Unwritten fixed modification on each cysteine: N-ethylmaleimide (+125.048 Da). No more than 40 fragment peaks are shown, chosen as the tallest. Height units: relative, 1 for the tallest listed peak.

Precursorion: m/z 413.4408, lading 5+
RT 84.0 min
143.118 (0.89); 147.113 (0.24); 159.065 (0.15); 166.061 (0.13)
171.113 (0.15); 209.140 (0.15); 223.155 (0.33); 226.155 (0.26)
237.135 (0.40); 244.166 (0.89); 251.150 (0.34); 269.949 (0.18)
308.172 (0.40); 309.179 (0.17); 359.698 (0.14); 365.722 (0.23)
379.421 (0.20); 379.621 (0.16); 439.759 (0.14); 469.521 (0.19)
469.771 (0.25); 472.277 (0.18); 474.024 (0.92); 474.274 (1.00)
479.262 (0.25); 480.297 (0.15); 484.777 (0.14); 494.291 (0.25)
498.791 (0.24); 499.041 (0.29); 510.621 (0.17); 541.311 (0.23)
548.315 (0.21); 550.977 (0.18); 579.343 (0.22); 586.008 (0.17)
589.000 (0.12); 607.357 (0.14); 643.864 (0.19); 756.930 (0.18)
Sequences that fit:
1. AVHILDKEAVKEIHVHPK, probability 0.99
Formula: C94H155N27O25
Calculated monoisotopic mass: 2062.1687 Da
Error: -0.5 ppm
Intensity explained: 59%
Residues the ladder does not order: A1-V2, A9-V10, K11-E12, V15-H16
Interpreted peaks:
143.118 (0.89) <a2>; 147.113 (0.24) <y1>; 159.065 (0.15) <n/a>; 166.061 (0.13) <n/a>
171.113 (0.15) <b2>; 209.140 (0.15) <int VH-CO>; 223.155 (0.33) <int HI-CO>; 226.155 (0.26) <y2-H2O>
237.135 (0.40) <int VH>; 244.166 (0.89) <y2>; 251.150 (0.34) <int HI>; 269.949 (0.18) <n/a>
308.172 (0.40) <b3>; 309.179 (0.17) <y5++>; 359.698 (0.14) <n/a>; 365.722 (0.23) <y6++>
379.421 (0.20) <y16^5>; 379.621 (0.16) <y16^5 isotope>; 439.759 (0.14) <n/a>; 469.521 (0.19) <n/a>
469.771 (0.25) <n/a>; 472.277 (0.18) <y12+++>; 474.024 (0.92) <n/a>; 474.274 (1.00) <n/a>
479.262 (0.25) <int HILD>; 480.297 (0.15) <y4>; 484.777 (0.14) <n/a>; 494.291 (0.25) <y8++>
498.791 (0.24) <n/a>; 499.041 (0.29) <n/a>; 510.621 (0.17) <y13+++>; 541.311 (0.23) <n/a>
548.315 (0.21) <y14+++>; 550.977 (0.18) <n/a>; 579.343 (0.22) <y10++>; 586.008 (0.17) <y15+++>
589.000 (0.12) <n/a>; 607.357 (0.14) <n/a>; 643.864 (0.19) <y11++>; 756.930 (0.18) <n/a>

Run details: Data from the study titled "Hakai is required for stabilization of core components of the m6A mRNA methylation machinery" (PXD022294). Sample species: Drosophila melanogaster. Sample conditions: strain: S2R+; material: cells; genotype: control knockdown (lacZ dsRNA). The sample was digested using trypsin. Fragmentation was carried out by HCD, with Q Exactive Plus as the instrument.